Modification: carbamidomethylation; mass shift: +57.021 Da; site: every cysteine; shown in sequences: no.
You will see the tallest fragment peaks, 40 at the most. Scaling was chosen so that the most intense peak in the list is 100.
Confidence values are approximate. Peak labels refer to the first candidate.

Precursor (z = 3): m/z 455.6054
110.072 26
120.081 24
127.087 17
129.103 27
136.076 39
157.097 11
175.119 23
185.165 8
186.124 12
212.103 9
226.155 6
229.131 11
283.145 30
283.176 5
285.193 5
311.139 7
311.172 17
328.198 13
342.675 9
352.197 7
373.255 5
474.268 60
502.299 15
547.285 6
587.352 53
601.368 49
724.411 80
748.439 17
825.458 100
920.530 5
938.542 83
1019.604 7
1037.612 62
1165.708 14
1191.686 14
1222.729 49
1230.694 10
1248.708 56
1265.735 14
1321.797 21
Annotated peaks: 110.072 [immonium H] | 129.103 [a2] | 157.097 [b2] | 175.119 [y1] | 229.131 [int. GK(+43.01)] | 311.172 [b3-NH3] | 328.198 [b3] | 352.197 [int. LTH] | 474.268 [y4] | 587.352 [y5] | 724.411 [y6] | 825.458 [y7] | 920.530 [y8-H2O] | 938.542 [y8] | 1019.604 [y9-H2O] | 1037.612 [y9] | 1191.686 [y10-NH3] | 1248.708 [y11-NH3] | 1265.735 [y11]
Call: VGK(+43.01)VLTHLGLER (0.90)
PTMs: carbamylation on K3 | Formula: C60H105N19O17 | Calculated mass: 1363.7936 Da | Error: +0.6 ppm | Share of listed intensity explained: 65% | Bonds covered: 9 of 11 | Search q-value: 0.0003

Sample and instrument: Taxon: Enterobacter cloacae. Sample conditions: strain: ATCC 23355; material: cell lysate; extract: streptavidin enrichment of click-labelled proteins. The peptides result from digestion with trypsin. Mass spectrometer: Q Exactive Plus. Where isotope peaks gave a fragment's charge, it was converted to its singly charged m/z.